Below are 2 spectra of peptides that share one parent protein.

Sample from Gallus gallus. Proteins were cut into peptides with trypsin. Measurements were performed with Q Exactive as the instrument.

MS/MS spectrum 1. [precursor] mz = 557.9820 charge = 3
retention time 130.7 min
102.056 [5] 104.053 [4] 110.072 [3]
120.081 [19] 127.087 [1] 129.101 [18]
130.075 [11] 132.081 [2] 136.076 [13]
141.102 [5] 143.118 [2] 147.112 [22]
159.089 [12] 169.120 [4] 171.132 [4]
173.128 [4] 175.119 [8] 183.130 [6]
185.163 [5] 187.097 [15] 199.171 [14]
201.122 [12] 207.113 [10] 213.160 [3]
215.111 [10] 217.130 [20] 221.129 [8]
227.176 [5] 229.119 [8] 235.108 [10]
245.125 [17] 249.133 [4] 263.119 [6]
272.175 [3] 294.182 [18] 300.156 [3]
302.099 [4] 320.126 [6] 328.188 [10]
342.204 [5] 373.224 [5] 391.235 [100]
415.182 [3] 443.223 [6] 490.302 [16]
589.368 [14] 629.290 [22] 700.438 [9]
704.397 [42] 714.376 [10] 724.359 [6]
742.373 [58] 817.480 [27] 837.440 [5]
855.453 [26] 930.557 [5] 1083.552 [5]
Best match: KAQDEGLLLDVVPFK
Match confidence: 0.99
Peaks accounted for: 147.112 y1+ +K | 294.182 y2+ +F | 391.235 y3+ +P | 490.302 y4+ +V | 589.368 y5+ +V | 704.397 y6+ +D | 817.480 y7+ +L | 930.557 y8+ +L | 443.223 b4+ | 629.290 b6+ +EG | 742.373 b7+ +L | 855.453 b8+ +L | 1083.552 b10+ +LD | 129.101 y1-H2O+ | 373.224 y3-H2O+ | 724.359 b7-H2O+ | 837.440 b8-H2O+ | 714.376 a7+ | 201.122 int. LD-CO | 227.176 int. LL | 229.119 int. LD | 300.156 int. EGL | 302.099 int. DEG | 328.188 int. LDV | 342.204 int. LLD | 415.182 int. DEGL | 102.056 imm(E) | 120.081 imm(F)

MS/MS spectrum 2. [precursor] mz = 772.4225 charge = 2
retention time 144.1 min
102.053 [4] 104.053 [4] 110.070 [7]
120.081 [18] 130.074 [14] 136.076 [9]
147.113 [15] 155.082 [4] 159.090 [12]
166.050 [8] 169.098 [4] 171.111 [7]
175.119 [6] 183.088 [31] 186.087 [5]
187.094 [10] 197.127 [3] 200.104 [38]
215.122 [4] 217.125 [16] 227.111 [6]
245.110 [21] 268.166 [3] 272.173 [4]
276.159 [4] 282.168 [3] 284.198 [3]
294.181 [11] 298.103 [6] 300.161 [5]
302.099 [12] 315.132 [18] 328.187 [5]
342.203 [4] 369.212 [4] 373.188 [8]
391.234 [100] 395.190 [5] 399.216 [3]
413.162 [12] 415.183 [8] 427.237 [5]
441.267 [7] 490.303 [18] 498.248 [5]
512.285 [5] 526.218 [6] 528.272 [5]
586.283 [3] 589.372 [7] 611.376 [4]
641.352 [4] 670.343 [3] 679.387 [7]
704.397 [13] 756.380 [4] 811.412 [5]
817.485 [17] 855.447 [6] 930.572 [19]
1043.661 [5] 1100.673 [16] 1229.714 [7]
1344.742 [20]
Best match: AQDEGLLLDVVPFK
Match confidence: 0.99
Peaks accounted for: 147.113 y1+ +K | 294.181 y2+ +F | 391.234 y3+ +P | 490.303 y4+ +V | 589.372 y5+ +V | 704.397 y6+ +D | 817.485 y7+ +L | 930.572 y8+ +L | 1043.661 y9+ +L | 1100.673 y10+ +G | 1229.714 y11+ +E | 1344.742 y12+ +D | 200.104 b2+ +AQ | 315.132 b3+ +D | 298.103 b3-NH3+ | 171.111 int. GL | 197.127 int. VP | 284.198 int. GLL | 302.099 int. DEG | 328.187 int. LDV | 342.203 int. LLD | 415.183 int. DEGL | 120.081 imm(F)

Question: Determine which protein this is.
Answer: Trifunctional enzyme subunit beta, mitochondrial (HADHB, A0A8V0YB71).

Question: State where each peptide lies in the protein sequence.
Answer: KAQDEGLLLDVVPFK (274-288), AQDEGLLLDVVPFK (275-288).

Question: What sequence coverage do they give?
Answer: The protein has 494 residues and they cover 15 of them (3%).